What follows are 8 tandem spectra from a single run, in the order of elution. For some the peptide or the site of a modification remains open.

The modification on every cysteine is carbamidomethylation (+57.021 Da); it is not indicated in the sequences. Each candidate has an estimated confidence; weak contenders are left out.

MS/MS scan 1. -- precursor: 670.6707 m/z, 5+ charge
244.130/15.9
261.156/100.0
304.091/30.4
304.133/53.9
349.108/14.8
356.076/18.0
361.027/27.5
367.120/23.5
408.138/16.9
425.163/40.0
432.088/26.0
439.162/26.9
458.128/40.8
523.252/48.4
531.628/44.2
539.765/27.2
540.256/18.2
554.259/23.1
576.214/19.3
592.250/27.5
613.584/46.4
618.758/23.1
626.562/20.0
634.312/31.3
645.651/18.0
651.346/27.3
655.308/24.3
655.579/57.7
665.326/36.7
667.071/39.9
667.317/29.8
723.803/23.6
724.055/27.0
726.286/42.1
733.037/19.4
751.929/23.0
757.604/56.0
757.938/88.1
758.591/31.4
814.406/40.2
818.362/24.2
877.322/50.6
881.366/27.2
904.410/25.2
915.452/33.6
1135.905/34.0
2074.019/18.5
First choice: CCHPQGHPNSFEHCYDEDYTYKFDNK at M+1
Probability correct: 0.90
Modifications: only the fixed ones
Chemical formula: C144H194N40O48S3
Calculated mass: 3347.3131 Da
Intensity explained: 48%
Marked peaks: 244.130 = y2-17; 261.156 = y2; 408.138 = internal YDE; 439.162 = b7^2; 458.128 = b3; 523.252 = y4; 539.765 = y8^2; 554.259 = internal YKFD; 634.312 = y5-17; 651.346 = y5; 667.071 = p-17^5; 726.286 = b12^2; 757.604 = b18^3; 757.938 = b18^3 isotope; 814.406 = y6; 877.322 = b7; 915.452 = y7; 1135.905 = b18^2

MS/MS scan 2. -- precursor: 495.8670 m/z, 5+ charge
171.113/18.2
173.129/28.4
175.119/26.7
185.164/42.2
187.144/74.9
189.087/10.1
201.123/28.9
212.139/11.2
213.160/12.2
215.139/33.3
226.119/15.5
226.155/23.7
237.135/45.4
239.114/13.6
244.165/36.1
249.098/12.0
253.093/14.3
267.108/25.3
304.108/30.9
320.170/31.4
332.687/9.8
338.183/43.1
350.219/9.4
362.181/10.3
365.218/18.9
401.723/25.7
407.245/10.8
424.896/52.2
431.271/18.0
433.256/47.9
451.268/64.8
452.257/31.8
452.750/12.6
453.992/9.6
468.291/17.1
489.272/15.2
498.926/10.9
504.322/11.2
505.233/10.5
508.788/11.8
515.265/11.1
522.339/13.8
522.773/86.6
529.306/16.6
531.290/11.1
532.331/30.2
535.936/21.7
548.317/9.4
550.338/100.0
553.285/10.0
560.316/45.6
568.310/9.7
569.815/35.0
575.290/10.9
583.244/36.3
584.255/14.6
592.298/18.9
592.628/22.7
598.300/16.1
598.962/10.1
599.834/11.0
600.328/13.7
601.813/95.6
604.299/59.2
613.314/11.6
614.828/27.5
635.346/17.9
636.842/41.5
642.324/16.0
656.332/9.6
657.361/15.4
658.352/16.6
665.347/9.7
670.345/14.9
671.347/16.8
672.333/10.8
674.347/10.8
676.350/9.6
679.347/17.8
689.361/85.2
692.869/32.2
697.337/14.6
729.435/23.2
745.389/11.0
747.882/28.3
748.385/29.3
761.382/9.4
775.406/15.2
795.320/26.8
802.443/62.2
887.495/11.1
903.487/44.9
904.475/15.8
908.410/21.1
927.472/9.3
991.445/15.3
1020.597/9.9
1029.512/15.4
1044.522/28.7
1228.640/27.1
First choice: VHTIVISTQHEPDITLEEQRK at M+2
Probability correct: 0.98
Modifications: none
Chemical formula: C107H177N31O36
Calculated mass: 2472.2973 Da
Intensity explained: 39%
Marked peaks: 237.135 = b2; 320.170 = b3-18; 338.183 = b3; 401.723 = y6^2; 431.271 = y3; 433.256 = b4-18; 451.268 = b4; 452.257 = y7^2; 498.926 = y12^3; 508.788 = y8^2; 522.339 = a5; 532.331 = b5-18; 550.338 = b5; 560.316 = y4; 575.290 = y14^3; 604.299 = y15^3; 614.828 = y10^2; 670.345 = y11-18^2; 671.347 = y5-18; 672.333 = y5-17; 679.347 = y11^2; 689.361 = y5; 747.882 = y12^2; 748.385 = y12^2 isotope; 802.443 = y6; 903.487 = y7; 1228.640 = y10

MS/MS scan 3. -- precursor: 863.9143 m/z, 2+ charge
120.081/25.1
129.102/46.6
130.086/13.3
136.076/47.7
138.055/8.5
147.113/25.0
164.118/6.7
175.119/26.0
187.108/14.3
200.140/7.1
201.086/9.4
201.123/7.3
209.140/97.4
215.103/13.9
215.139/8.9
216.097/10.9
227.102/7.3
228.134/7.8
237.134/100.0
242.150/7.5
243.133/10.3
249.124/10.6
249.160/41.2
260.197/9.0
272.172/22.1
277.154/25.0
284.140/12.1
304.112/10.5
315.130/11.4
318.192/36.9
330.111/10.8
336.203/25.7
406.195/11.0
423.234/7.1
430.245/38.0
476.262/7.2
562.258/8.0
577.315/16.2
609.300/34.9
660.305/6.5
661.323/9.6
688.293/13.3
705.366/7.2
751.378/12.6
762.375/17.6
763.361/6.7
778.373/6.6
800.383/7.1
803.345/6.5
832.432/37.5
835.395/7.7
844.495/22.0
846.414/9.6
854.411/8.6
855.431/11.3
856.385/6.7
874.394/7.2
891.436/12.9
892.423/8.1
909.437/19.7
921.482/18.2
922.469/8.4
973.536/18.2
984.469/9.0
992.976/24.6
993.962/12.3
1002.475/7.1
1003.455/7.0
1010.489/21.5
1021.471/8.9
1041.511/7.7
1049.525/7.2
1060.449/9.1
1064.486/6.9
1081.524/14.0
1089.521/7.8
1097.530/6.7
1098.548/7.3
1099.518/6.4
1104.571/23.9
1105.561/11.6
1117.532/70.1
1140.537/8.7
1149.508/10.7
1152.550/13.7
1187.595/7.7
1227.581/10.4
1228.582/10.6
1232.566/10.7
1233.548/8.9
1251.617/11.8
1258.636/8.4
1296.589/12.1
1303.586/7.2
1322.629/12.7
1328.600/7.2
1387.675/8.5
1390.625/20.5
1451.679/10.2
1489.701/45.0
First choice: HVVSADPEGEQFPWK at M+1
Probability correct: 0.99
Modifications: none
Chemical formula: C79H112N20O24
Calculated mass: 1724.8158 Da
Intensity explained: 49%
Marked peaks: 120.081 = immonium F; 129.102 = y1-18; 130.086 = y1-17; 147.113 = y1; 187.108 = internal VS; 209.140 = a2; 227.102 = internal PE; 237.134 = b2; 284.140 = internal PW; 315.130 = internal GEQ; 318.192 = b3-18; 336.203 = b3; 423.234 = b4; 430.245 = y3; 476.262 = b5-18; 577.315 = y4; 609.300 = b6; 688.293 = internal PEGEQF; 705.366 = y5; 835.395 = b8; 854.411 = p-18^2; 874.394 = b9-18; 891.436 = y7; 892.423 = b9; 1002.475 = y8-18; 1003.455 = b10-18; 1021.471 = b10; 1099.518 = y9-18; 1117.532 = y9; 1149.508 = b11; 1232.566 = y10; 1296.589 = b12; 1303.586 = y11; 1390.625 = y12; 1489.701 = y13

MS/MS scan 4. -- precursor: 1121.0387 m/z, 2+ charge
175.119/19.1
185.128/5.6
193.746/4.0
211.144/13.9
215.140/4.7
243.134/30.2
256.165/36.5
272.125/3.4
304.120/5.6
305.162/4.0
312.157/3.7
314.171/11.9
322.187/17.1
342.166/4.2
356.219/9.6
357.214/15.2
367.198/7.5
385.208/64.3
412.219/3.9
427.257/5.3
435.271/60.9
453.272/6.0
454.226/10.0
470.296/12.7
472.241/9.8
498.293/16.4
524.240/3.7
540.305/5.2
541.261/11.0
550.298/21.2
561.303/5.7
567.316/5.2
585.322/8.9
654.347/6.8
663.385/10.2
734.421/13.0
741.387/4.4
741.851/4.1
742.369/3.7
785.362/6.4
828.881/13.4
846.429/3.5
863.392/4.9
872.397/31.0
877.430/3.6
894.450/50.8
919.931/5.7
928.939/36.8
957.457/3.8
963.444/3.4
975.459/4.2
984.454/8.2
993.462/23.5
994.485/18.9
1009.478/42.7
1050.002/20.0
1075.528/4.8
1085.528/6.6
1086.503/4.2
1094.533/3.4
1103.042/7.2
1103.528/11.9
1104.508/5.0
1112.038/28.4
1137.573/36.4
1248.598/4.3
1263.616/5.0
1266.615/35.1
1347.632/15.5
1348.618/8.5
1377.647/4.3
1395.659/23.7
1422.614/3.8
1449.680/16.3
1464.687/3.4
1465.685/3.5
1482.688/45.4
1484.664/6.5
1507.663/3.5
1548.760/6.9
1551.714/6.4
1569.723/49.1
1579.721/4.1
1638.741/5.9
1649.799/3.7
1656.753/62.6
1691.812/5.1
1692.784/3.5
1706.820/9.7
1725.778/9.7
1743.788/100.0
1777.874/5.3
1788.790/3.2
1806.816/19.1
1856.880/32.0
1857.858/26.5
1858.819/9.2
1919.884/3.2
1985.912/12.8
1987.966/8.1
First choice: unknown

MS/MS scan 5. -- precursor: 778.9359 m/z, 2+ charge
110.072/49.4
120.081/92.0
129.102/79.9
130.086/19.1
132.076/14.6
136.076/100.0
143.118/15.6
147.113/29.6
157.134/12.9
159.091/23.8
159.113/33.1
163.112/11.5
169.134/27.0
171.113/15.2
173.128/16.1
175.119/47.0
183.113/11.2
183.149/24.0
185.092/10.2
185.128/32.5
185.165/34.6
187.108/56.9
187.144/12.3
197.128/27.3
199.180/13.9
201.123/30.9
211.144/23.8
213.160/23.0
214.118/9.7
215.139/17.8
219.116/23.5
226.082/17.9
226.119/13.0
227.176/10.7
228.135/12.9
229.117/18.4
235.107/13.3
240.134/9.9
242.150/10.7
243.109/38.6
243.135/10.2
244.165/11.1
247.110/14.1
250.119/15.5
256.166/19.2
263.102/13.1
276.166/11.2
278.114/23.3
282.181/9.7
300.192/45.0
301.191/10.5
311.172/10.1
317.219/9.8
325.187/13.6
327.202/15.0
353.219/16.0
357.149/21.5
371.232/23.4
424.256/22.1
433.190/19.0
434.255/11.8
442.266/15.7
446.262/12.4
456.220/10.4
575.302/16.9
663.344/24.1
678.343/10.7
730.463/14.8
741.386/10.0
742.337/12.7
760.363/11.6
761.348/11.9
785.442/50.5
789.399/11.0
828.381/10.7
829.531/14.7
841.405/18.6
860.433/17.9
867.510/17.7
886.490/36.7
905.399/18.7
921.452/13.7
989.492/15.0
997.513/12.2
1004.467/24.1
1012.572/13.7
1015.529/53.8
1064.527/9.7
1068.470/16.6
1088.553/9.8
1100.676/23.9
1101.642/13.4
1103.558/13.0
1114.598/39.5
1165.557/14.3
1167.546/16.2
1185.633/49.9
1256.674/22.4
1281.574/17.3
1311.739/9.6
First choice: SVLAAVETPIEEGLK at M+1
Probability correct: 0.99
Modifications: none
Chemical formula: C69H118N16O24
Calculated mass: 1554.8505 Da
Intensity explained: 32%
Marked peaks: 129.102 = y1-18; 130.086 = y1-17; 147.113 = y1; 159.113 = a2; 187.108 = b2; 242.150 = internal AAV; 256.166 = internal LAA; 282.181 = b3-18; 300.192 = b3; 317.219 = y3; 353.219 = b4-18; 371.232 = b4; 424.256 = b5-18; 442.266 = b5; 446.262 = y4; 575.302 = y5; 785.442 = y7; 886.490 = y8; 997.513 = y9-18; 1015.529 = y9; 1114.598 = y10; 1185.633 = y11; 1256.674 = y12

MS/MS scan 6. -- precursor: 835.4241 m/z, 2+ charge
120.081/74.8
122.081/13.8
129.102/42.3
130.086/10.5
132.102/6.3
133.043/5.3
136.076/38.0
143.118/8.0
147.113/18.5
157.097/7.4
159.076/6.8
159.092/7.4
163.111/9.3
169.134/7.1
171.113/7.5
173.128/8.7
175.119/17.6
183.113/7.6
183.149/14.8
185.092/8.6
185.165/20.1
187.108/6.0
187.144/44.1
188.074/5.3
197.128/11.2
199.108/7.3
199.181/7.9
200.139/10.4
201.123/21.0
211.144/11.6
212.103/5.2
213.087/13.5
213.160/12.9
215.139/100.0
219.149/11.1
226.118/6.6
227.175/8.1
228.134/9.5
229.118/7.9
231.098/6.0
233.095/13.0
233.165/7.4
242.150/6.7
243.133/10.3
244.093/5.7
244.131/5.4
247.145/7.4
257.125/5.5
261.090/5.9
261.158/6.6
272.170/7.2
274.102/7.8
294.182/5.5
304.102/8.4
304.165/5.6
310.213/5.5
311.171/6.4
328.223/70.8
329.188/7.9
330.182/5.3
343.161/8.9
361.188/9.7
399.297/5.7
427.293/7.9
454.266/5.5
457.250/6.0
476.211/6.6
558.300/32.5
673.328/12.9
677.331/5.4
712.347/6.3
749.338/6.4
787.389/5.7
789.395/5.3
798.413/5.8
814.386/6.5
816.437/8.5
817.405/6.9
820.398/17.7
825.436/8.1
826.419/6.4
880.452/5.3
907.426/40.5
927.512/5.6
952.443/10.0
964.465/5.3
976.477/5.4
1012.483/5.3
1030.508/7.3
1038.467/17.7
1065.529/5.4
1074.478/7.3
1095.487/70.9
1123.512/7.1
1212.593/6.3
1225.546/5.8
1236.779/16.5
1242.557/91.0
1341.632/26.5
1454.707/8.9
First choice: TLLVFGMSFDTQGPR at M+1
Probability correct: 0.99
Modifications: none
Chemical formula: C75H117N19O22S
Calculated mass: 1667.8341 Da
Intensity explained: 56%
Marked peaks: 120.081 = immonium F; 175.119 = y1; 185.165 = internal LV-28; 187.144 = a2; 197.128 = b2-18; 199.181 = internal LL-28; 213.160 = internal LV; 215.139 = b2; 219.149 = internal VF-28; 227.175 = internal LL; 247.145 = internal VF; 272.170 = y2; 304.165 = internal VFG; 310.213 = b3-18; 328.223 = b3; 329.188 = y3; 399.297 = a4; 427.293 = b4; 457.250 = y4; 558.300 = y5; 673.328 = y6; 820.398 = y7; 826.419 = p-17^2; 907.426 = y8; 1038.467 = y9; 1095.487 = y10; 1212.593 = b11; 1225.546 = y11-17; 1242.557 = y11; 1341.632 = y12; 1454.707 = y13

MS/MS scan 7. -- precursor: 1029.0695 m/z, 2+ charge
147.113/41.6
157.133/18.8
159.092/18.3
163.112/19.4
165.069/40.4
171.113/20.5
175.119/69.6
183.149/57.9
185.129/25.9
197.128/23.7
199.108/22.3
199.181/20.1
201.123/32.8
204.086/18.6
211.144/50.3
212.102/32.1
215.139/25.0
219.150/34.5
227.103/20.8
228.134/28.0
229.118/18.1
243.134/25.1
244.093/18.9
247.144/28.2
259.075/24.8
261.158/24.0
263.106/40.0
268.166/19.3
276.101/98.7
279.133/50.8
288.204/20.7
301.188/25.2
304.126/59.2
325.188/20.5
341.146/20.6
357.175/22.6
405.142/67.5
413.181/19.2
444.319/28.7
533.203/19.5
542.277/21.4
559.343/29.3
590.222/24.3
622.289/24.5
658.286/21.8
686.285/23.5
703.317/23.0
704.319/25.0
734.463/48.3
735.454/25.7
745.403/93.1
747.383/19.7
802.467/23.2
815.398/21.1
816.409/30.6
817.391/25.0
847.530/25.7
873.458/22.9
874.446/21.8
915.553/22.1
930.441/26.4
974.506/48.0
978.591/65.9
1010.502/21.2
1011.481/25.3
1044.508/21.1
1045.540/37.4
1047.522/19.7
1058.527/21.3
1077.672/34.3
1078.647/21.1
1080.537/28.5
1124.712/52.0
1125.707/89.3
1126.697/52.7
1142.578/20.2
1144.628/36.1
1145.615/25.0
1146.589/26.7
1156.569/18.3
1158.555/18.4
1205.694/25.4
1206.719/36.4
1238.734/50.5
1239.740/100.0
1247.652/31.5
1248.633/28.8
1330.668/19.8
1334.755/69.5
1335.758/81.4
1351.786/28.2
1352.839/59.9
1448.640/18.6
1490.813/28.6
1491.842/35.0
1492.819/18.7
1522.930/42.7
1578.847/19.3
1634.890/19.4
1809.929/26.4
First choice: M(+15.99)QEQGLINPIIEIDLAIK at M+3
Probability correct: 0.99
Modifications: oxidation on M1
Chemical formula: C91H156N22O29S
Calculated mass: 2053.1129 Da
Intensity explained: 19%
Marked peaks: 147.113 = y1; 212.102 = b2-64; 259.075 = b2-17; 276.101 = b2; 341.146 = b3-64; 405.142 = b3; 444.319 = y4; 533.203 = b4; 559.343 = y5; 590.222 = b5; 686.285 = b6-17; 703.317 = b6; 704.319 = b6 isotope; 930.441 = b8; 1238.734 = y11; 1239.740 = y11 isotope

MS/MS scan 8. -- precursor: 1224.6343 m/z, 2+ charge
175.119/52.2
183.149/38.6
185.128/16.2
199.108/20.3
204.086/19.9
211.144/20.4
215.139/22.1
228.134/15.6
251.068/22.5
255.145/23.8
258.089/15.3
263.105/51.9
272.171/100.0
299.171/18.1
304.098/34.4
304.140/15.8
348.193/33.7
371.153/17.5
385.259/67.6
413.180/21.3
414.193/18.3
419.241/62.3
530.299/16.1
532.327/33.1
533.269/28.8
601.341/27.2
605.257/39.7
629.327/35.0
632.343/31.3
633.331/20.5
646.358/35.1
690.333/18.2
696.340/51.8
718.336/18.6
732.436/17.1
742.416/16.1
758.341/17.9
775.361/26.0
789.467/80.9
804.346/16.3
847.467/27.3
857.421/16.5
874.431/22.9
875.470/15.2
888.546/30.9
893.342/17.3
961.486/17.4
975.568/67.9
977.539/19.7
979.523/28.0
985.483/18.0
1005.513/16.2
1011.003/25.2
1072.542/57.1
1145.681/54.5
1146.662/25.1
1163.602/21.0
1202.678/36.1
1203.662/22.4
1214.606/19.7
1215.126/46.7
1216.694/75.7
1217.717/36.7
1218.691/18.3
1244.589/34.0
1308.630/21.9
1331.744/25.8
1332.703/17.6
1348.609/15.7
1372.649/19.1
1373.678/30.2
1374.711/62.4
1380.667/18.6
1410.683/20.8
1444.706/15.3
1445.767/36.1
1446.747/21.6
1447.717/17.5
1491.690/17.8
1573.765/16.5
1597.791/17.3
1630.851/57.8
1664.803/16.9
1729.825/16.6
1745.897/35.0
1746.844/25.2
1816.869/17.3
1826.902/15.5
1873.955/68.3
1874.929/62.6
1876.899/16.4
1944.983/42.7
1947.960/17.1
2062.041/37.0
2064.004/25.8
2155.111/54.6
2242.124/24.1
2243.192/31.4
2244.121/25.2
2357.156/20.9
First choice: RVEPATGFVDGDLIESFLDLPR at M+2
Probability correct: 0.90
Modifications: none
Chemical formula: C110H172N28O35
Calculated mass: 2445.2540 Da
Intensity explained: 17%
Marked peaks: 175.119 = y1; 255.145 = y2-17; 272.171 = y2; 348.193 = internal SFL; 385.259 = y3; 847.467 = y7; 1072.542 = b10; 1202.678 = y10; 1215.126 = p-17^2; 1244.589 = b12; 1816.869 = b17-17; 1947.960 = y18-17

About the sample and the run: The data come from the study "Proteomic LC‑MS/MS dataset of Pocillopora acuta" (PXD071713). Biological source: Pocillopora acuta. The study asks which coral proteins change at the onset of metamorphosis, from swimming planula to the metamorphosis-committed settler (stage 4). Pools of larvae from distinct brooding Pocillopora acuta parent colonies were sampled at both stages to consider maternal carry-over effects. Sample conditions: material: whole larvae (pool of 10); time: stage 4 settler. Digested with trypsin. Which instrument and fragmentation? Q Exactive HF and HCD.